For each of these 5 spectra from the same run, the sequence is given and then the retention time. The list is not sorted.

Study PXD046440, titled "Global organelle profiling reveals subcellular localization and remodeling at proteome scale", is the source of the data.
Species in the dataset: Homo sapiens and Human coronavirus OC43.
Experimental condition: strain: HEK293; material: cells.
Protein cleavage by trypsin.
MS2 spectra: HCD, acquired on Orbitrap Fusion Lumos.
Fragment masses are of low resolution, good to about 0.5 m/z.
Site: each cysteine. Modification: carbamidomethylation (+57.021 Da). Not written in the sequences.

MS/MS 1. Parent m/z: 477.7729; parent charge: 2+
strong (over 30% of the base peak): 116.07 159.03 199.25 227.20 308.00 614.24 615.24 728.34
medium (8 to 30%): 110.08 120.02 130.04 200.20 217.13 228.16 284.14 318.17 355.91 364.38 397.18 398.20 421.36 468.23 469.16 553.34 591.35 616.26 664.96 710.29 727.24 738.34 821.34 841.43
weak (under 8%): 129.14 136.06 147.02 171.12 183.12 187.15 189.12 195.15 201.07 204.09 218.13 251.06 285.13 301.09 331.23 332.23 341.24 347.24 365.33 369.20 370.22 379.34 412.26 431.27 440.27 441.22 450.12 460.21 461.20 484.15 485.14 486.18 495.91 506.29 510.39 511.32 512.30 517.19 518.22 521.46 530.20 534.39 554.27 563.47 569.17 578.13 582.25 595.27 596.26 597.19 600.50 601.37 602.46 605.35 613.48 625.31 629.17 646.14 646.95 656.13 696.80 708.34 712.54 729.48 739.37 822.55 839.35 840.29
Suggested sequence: ILHGLGFTP
Chance of being right: 0.98
Peak assignments:
110.08  imm H
116.07  y1
120.02  imm F
199.25  a2
217.13  y2
227.20  b2
364.38  b3 or y3
591.35  y6 or b6
728.34  y7
729.48  y7 isotope
738.34  b7
739.37  b7 isotope
841.43  y8
Retention time: 40.0 min

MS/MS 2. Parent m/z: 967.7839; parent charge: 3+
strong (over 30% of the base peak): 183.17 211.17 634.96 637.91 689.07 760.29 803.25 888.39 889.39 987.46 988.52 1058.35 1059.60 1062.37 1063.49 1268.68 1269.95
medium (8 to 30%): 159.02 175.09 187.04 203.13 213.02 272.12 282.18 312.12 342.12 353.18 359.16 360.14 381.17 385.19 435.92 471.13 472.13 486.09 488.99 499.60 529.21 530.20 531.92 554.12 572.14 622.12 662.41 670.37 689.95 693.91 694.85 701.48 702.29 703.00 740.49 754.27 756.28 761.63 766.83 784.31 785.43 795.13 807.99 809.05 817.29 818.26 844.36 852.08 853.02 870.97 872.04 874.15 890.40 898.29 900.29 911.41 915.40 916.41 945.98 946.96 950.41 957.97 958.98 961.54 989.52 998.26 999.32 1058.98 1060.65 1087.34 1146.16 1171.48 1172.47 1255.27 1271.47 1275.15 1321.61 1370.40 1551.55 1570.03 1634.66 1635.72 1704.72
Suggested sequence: PLLCHYMM[Oxidation]PDEETPLAVQACGLSPR
Chance of being right: 0.95
Close rivals: PLLCHYM[Oxidation]MPDEETPLAVQACGLSPR, probability 0.05
The peaks do not settle the modification site.
Peak assignments under the best match:
175.09  y1
183.17  a2
211.17  b2
272.12  y2
342.12  y3-NH3
359.16  y3
529.21  y5
531.92  b8 2+
634.96  y12 2+
637.91  b10 2+
689.07  y6
702.29  b11 2+
756.28  a6
760.29  y7
766.83  b12 2+
784.31  b6
785.43  b6 isotope
817.29  b13 2+
888.39  y8
889.39  y8 isotope
915.40  b7
957.97  b16 2+
987.46  y9
988.52  y9 isotope
1058.35  y10
1062.37  b8
1171.48  y11
1172.47  y11 isotope
1268.68  y12
Retention time: 50.5 min

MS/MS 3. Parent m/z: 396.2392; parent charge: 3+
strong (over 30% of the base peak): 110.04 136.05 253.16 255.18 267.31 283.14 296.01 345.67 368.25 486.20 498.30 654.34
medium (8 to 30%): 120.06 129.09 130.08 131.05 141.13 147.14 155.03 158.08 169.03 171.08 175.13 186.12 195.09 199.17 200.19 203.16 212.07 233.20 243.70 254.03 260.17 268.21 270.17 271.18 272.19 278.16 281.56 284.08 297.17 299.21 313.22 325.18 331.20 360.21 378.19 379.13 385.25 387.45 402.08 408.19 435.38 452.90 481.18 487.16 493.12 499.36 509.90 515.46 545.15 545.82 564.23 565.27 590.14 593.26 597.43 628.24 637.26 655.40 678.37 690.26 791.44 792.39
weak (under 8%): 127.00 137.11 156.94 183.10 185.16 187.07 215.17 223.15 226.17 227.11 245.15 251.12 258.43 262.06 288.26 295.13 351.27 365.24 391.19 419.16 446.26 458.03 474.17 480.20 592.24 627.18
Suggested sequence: PANLHGVILPR
Chance of being right: 0.99
Peak assignments:
110.04  imm H
141.13  a2
158.08  y1-NH3
169.03  b2
175.13  y1
255.18  a3
267.31  b5 2+
272.19  y2
283.14  b3
296.01  b6 2+
299.21  y5 2+
345.67  b7 2+
368.25  y3-NH3 or a4
378.19  b4-H2O
385.25  y3
452.90  y8 2+
498.30  y4
499.36  y4 isotope
509.90  y9 2+
597.43  y5
654.34  y6
655.40  y6 isotope
791.44  y7
792.39  y7 isotope
Retention time: 27.2 min

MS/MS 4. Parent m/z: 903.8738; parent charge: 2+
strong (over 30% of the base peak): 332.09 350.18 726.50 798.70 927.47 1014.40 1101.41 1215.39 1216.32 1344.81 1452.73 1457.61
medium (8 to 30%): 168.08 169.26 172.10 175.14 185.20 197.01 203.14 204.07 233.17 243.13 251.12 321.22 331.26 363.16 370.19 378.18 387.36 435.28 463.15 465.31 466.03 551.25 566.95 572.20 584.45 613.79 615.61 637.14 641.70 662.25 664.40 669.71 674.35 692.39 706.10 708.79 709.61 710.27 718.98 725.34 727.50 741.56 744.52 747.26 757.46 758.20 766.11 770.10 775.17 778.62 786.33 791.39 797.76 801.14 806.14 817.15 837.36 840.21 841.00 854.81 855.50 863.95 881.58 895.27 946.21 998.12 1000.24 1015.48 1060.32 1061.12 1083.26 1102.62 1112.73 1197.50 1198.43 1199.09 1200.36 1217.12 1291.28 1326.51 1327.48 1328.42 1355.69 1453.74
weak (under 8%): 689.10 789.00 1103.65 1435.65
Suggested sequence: DSFIENSSSNCTSGSSK
Chance of being right: 0.99
Peak assignments:
175.14  a2
203.14  b2
321.22  y3
332.09  b3-H2O
350.18  b3
378.18  y4
435.28  a4
463.15  b4
465.31  y5
551.25  y11 2+
689.10  b6-NH3
706.10  b6
726.50  y7
727.50  y7 isotope
775.17  b7-H2O
840.21  y8
927.47  y9
1014.40  y10
1015.48  y10 isotope
1101.41  y11
1197.50  y12-H2O
1198.43  y12-NH3
1215.39  y12
1216.32  y12 isotope
1326.51  y13-H2O
1327.48  y13-H2O isotope
1344.81  y13
1457.61  y14
Retention time: 19.6 min

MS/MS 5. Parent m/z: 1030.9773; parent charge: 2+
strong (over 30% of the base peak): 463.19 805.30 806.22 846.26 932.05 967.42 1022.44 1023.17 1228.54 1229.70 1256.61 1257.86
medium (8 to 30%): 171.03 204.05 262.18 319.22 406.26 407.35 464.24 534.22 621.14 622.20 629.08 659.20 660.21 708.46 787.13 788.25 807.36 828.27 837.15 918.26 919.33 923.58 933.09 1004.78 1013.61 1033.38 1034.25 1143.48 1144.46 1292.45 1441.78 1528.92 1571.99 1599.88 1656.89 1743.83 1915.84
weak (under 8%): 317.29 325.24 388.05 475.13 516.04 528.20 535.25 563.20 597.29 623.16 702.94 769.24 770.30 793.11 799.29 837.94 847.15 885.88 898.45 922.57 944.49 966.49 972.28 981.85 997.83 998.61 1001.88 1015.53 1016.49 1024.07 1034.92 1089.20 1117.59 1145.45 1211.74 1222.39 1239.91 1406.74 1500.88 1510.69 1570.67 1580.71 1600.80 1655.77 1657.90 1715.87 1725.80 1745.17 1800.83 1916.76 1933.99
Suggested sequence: VVGDRENGSDNLPSSAGSGDK
Chance of being right: 0.99
Peak assignments:
171.03  a2
262.18  y2
319.22  y3
406.26  y4
463.19  y5
464.24  y5 isotope
534.22  y6
535.25  y6 isotope
621.14  y7
622.20  y7 isotope
708.46  y8
770.30  b7
799.29  a8
805.30  y9
828.27  b17 2+
846.26  y17 2+
932.05  y19 2+
1015.53  y11-NH3
1022.44  parent-H2O 2+
1143.48  b11
1228.54  a12
1256.61  b12
1510.69  b15-NH3
1570.67  a16
1580.71  b16-H2O
1655.77  b17
1656.89  b17 isotope
1725.80  b18-NH3
Retention time: 15.6 min